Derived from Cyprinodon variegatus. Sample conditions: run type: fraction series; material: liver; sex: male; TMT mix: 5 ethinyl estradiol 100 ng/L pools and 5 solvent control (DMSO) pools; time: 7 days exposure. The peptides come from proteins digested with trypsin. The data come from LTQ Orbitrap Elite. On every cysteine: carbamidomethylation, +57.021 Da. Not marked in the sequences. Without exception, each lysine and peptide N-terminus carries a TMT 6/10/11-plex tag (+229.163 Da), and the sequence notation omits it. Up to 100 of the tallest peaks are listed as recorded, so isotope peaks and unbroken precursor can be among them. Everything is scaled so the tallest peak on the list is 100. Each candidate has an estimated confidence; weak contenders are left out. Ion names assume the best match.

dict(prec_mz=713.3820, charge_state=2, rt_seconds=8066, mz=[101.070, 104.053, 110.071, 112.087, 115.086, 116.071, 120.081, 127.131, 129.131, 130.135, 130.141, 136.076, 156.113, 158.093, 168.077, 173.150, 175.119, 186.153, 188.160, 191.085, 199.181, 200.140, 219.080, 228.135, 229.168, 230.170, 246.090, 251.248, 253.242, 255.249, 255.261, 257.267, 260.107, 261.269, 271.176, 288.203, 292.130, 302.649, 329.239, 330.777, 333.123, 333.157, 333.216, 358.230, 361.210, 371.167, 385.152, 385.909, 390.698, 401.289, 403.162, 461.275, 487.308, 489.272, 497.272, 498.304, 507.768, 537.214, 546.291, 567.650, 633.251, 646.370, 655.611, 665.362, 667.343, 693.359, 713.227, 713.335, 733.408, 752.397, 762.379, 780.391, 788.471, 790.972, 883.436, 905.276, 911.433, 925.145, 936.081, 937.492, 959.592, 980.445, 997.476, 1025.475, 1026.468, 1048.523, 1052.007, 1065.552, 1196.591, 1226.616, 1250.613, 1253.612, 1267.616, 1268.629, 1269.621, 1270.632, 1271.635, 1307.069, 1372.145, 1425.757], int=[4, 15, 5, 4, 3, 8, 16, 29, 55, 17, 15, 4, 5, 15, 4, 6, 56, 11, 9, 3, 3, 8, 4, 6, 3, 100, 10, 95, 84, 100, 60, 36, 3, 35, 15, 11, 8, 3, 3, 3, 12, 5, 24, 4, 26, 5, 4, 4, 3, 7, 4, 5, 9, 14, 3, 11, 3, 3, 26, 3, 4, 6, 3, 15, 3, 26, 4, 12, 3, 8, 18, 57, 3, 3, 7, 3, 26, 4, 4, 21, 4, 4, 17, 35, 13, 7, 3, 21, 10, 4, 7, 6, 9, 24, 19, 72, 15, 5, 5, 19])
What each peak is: 175.119 -> y1, 288.203 -> y2, 401.289 -> y3, 646.370 -> y5, 733.408 -> y6, 937.492 -> y8, 1065.552 -> y9, 361.210 -> b1, 489.272 -> b2, 546.291 -> b3, 693.359 -> b4, 780.391 -> b5, 911.433 -> b6, 1025.475 -> b7, 158.093 -> y1-17, 271.176 -> y2-17, 498.304 -> y4-17, 1048.523 -> y9-17, 762.379 -> b5-18, 333.216 -> a1, 461.275 -> a2, 665.362 -> a4, 752.397 -> a5, 883.436 -> a6, 997.476 -> a7, 1425.757 -> p, 292.130 -> GFS internal, 333.123 -> SMN internal, 333.157 -> QGF internal, 101.070 -> imm Q, 104.053 -> imm M, 112.087 -> imm R-17, 120.081 -> imm F, 230.170 -> tag ion, 127.131 -> tag reporter, 129.131 -> tag reporter, 130.135 -> tag reporter, 130.141 -> tag reporter
Candidate: MQGFSMNILR (prob. 99%)
PTMs: only the fixed ones
Monoisotopic mass: 1424.7471 Da
Precursor mass error: +1.6 ppm
Explained intensity: 49%
Cleavages seen: 9 of 9
Neutral mass: 1424.749 Da
Stretches of unproven order: none